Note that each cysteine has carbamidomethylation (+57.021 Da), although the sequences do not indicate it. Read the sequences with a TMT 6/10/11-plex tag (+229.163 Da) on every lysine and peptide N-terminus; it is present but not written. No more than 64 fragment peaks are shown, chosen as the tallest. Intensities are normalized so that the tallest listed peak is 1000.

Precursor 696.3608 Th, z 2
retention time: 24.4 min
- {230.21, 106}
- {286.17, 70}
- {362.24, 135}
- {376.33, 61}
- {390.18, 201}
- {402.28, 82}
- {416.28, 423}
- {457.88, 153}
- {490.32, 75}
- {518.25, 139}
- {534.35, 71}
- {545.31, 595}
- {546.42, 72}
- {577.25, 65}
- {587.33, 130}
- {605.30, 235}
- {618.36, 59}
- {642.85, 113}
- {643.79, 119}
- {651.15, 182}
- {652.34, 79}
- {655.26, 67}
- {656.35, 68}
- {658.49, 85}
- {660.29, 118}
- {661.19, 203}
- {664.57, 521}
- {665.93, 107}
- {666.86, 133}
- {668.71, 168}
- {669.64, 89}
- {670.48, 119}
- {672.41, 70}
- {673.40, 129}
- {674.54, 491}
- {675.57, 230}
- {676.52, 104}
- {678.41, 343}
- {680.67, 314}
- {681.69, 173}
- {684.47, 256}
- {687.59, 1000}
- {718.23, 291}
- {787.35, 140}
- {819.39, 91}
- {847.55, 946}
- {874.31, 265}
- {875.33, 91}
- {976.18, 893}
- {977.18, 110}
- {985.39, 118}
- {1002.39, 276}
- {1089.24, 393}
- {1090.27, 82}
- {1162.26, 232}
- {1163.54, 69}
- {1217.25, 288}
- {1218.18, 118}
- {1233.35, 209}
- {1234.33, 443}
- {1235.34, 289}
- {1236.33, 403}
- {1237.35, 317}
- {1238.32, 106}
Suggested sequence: CQSLEEIQR
Match probability: 99%
Precursor mass error: -0.5 ppm
Explained intensity: 53%
Bonds covered: 7 of 8
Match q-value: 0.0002
Protein match: Calcineurin-binding protein cabin-1 (CABIN1, Q9Y6J0)
Position in protein: 690-698
Observed mass: 1390.707 Da
Order not shown by the fragments: Q8-R9
Assigned peaks:
687.59  prec-H2O++
847.55  b5+
976.18  b6+
545.31  y4+
674.54  y5+
416.28  y3+
1089.24  b7+
718.23  b4+
1002.39  y8+
874.31  y7+
605.30  b3+
675.57  y5+ isotope
390.18  b1+
787.35  y6+
518.25  b2+
362.24  a1+
587.33  b3-H2O+
985.39  y8-NH3+
977.18  b6+ isotope
875.33  y7+ isotope
1090.27  b7+ isotope
490.32  a2+
546.42  y4+ isotope
286.17  y2-NH3+
656.35  y5-H2O+
577.25  a3+

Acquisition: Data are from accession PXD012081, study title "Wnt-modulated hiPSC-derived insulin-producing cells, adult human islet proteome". Sample from Homo sapiens. Conditions of this sample: run type: fraction series; material: hiPSC-derived pancreatic endocrine cells and adult pancreatic islets (mixed in TMT pool); extract: basic pH reversed-phase peptide fraction. The peptides result from digestion with trypsin. Which instrument and fragmentation? Orbitrap Fusion and CID. Fragment masses are of low resolution, good to about 0.5 m/z.